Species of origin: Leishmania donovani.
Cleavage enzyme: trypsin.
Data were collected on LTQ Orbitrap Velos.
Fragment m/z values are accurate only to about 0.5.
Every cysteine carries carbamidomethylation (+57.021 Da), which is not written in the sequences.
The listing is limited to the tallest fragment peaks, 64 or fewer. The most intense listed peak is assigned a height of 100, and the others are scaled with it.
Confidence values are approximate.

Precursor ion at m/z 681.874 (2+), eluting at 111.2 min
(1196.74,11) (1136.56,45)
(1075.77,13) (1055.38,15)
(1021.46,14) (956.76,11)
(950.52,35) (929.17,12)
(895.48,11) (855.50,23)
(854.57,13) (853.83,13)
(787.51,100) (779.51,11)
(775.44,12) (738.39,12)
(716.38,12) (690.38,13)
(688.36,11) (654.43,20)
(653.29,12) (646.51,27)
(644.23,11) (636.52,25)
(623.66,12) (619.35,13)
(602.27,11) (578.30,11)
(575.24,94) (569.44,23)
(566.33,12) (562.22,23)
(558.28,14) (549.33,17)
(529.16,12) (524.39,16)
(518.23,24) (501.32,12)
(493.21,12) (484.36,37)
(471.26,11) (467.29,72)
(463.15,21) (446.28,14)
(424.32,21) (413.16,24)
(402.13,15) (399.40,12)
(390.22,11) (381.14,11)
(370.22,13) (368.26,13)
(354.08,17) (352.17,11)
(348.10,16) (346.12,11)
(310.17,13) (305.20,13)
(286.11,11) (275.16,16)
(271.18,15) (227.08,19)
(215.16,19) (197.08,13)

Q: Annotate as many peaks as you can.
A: y3 +AGK at 275.16, y4 +D at 390.22, y5 +Q at 518.23, y6 +G at 575.24, y8 +IV at 787.51, y9 +Y at 950.52, y10 +A at 1021.46, y11 +D at 1136.56, b2 +IL at 227.08, b4 +DA at 413.16, b5-H2O or y6-NH3 at 558.28

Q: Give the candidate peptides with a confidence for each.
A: ILDAYIVGQDAGK
ID confidence: secure, 99%